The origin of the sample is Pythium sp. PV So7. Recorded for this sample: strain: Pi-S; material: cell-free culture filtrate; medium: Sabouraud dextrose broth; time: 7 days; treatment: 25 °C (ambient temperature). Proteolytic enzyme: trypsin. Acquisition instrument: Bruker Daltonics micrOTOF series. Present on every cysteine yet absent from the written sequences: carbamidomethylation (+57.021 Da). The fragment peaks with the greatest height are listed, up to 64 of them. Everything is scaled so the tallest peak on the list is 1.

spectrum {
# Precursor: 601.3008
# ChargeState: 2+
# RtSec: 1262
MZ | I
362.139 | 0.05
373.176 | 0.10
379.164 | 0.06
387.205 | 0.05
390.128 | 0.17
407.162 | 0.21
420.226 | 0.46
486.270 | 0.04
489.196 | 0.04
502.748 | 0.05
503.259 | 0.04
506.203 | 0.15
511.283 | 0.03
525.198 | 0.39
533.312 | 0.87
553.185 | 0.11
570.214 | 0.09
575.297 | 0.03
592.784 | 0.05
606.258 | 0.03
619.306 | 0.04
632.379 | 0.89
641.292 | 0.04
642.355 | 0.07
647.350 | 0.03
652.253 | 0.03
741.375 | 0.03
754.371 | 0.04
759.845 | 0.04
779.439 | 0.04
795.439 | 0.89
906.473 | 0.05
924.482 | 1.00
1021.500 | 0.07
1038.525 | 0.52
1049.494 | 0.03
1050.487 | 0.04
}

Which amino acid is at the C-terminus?
Lysine [K].

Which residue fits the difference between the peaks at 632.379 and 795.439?
The residue matching the gap of 163.060 is tyrosine (Y), residue mass 163.063.

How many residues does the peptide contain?
9 amino acid residues.

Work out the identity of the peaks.
420.226 [y3 +CLK]; 533.312 [y4 +L]; 632.379 [y5 +V]; 795.439 [y6 +Y]; 924.482 [y7 +E]; 1038.525 [y8 +N]; 570.214 [b4]; 906.473 [y7-H2O]; 1021.500 [y8-NH3]; 390.128 [b3-NH3]; 652.253 [b5-NH3]; 379.164 [a3]; 592.784 [precursor-NH3(2+)]; 387.205 [int(LCL)]; 486.270 [int(VLCL)]

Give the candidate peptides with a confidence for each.
YNEYVLCLK (firm, 99%)

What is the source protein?
Cytochrome c oxidase subunit VIb (Poli38472_005004, A0A8K1CB89, Pythium oligandrum), residues 45 to 53; it is shared, with other genes numbering 1.

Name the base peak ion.
m/z 924.482 is identified as y7, representing the last 7 residues (EYVLCLK), charge 1+.

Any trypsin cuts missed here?
No site was missed.